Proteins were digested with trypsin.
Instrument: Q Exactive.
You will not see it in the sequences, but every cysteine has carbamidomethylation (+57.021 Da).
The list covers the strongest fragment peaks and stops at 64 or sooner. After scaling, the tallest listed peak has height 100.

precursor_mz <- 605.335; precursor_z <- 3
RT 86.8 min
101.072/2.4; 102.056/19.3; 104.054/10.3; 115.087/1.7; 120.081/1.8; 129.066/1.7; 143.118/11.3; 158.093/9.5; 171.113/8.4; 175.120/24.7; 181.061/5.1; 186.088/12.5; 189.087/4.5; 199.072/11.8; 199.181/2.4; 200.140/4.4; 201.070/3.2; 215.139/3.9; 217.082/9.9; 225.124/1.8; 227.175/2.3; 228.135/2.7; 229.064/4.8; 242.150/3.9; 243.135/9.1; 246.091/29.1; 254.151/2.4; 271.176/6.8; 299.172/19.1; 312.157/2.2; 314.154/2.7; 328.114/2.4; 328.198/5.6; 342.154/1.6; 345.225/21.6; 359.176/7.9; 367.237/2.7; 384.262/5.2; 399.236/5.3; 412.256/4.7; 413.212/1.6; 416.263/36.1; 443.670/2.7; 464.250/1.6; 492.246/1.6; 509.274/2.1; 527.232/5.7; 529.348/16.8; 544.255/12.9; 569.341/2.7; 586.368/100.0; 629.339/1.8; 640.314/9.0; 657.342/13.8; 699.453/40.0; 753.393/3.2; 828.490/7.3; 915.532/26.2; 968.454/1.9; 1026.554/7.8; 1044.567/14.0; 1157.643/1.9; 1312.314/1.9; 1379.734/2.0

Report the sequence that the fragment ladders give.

The precursor is at m/z 605.335, its charge is 3+, and its neutral mass is 1812.983 Da.

Stepping through the y ions from the C-terminus, beginning from water plus a proton (19.018):
y1 175.120: +156.102 = R
y3 345.225: +170.105 = a gap (could be A + V, or G + L/I, in either order)
y4 416.263: +71.038 = A
y5 529.348: +113.085 = L/I
y6 586.368: +57.020 = G
y7 699.453: +113.085 = L/I
y8 828.490: +129.037 = E
y9 915.532: +87.042 = S
y10 1044.567: +129.035 = E
y11 1157.643: +113.076 = L/I
End of the y ladder to MH+: 656.35 = an unread stretch

b fragments, read from the N-terminus, starting with one proton (1.007):
b2 246.091: +245.084 = a gap (could be M + N, in either order)
b3 359.176: +113.085 = L/I
b5 544.255: +185.079 = a gap (could be A + N, or G + Q, in either order)
b6 657.342: +113.087 = L/I

Partial sequence: [245.084]L[185.079]LLESELGLA[170.105]R. Leu and Ile weigh the same, so both are written L.

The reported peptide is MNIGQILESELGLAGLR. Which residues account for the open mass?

245.084 = MN (calculated 245.083)
185.079 = GQ (calculated 185.080)
170.105 = GL (calculated 170.106)
Whole peptide: calculated 1812.977 Da, measured 1812.983.

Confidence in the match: 0.99
Assignments:
imm Q: 101.072
imm E: 102.056
imm M: 104.054
internal AG: 129.066
internal IG-28: 143.118
y1-17: 158.093
internal IG: 171.113
y1: 175.120
internal GQ: 186.088
internal ES-28: 189.087
internal ES-18: 199.072
internal IL-28: 199.181
internal NI-28: 200.140
internal LE-28: 215.139
internal ES: 217.082
internal LE-18: 225.124
internal IL: 227.175
internal NI: 228.135
b2-17: 229.064
internal QI: 242.150
internal LE: 243.135
b2: 246.091
y2-17: 271.176
internal IGQ: 299.172
y3-17: 328.198
b3-17: 342.154
y3: 345.225
b3: 359.176
y4-17: 399.236
internal IGQI: 412.256
internal NIGQ: 413.212
y4: 416.263
b5-17: 527.232
y5: 529.348
b5: 544.255
y6-17: 569.341
y6: 586.368
b6-17: 640.314
b6: 657.342
y7: 699.453
b7-17: 753.393
y8: 828.490
y9: 915.532
y10-18: 1026.554
y10: 1044.567
y11: 1157.643